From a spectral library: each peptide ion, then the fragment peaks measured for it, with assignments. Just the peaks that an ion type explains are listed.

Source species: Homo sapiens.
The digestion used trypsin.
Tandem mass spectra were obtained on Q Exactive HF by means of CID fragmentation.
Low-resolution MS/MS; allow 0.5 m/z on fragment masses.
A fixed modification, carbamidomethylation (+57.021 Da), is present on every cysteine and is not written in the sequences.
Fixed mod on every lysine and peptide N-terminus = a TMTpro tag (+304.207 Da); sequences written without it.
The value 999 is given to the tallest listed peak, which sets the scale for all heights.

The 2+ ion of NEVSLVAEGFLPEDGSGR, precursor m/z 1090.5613
1805.8 ... 106 "b14 M+1"
1804.8 ... 405 "b14"
1761.8 ... 78 "y17"
1632.8 ... 108 "y16"
1534.7 ... 140 "y15 M+1"
1533.8 ... 302 "y15"
1464.8 ... 156 "b11 M+1"
1463.8 ... 459 "b11"
1446.6 ... 103 "y14"
1351.7 ... 119 "b10 M+1"
1350.7 ... 275 "b10"
1334.8 ... 86 "y13 M+1"
1333.7 ... 263 "y13"
1322.8 ... 117 "a10"
1235.5 ... 135 "y12 M+1"
1234.5 ... 461 "y12"
1203.6 ... 131 "b9"
1163.5 ... 103 "y11"
1147.6 ... 115 "b8 M+1"
1146.6 ... 413 "b8"
1035.5 ... 220 "y10 M+1"
1034.5 ... 585 "y10"
1017.6 ... 288 "b7"
977.5 ... 194 "y9"
947.4 ... 125 "b6 M+1"
946.6 ... 775 "b6"
847.5 ... 431 "b5"
830.4 ... 337 "y8"
829.4 ... 205 "b5-H2O"
734.4 ... 224 "b4"
718.2 ... 96 "y7 M+1"
717.3 ... 999 "y7"
648.4 ... 88 "b3 M+1"
647.4 ... 264 "b3"
548.4 ... 216 "b2"
376.2 ... 576 "y4"
Match confidence: very high

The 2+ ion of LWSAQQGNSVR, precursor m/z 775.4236
1133.5 ... 172 "y10 M+1"
1132.5 ... 999 "y10"
1018.6 ... 150 "b6"
1001.5 ... 177 "b6-NH3"
1000.5 ... 117 "b6-H2O"
946.4 ... 449 "y9"
890.5 ... 148 "b5"
859.5 ... 165 "y8"
766.7 ... 544 "precursor-H2O 2+"
762.4 ... 146 "b4"
691.4 ... 165 "b3"
604.4 ... 234 "b2"
532.3 ... 127 "y5"
418.3 ... 508 "b1"
390.3 ... 171 "a1"
Match confidence: very high

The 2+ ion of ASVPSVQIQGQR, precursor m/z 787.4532
1399.8 ... 36 "b11"
1214.7 ... 43 "b9"
1199.6 ... 50 "y11 M+1"
1198.6 ... 249 "y11"
1111.6 ... 92 "y10"
1086.6 ... 53 "b8"
1013.5 ... 189 "y9 M+1"
1012.5 ... 999 "y9"
973.6 ... 59 "b7"
845.5 ... 48 "b6"
778.7 ... 144 "precursor-H2O 2+"
746.5 ... 34 "b5"
729.4 ... 58 "y6"
601.3 ... 32 "y5"
563.2 ... 30 "b3 M+1"
562.3 ... 351 "b3"
544.3 ... 149 "b3-H2O"
534.3 ... 113 "a3"
488.2 ... 30 "y4"
463.3 ... 248 "b2"
445.3 ... 68 "b2-H2O"
435.3 ... 26 "a2"
376.3 ... 160 "b1"
348.3 ... 42 "a1"
Match confidence: very high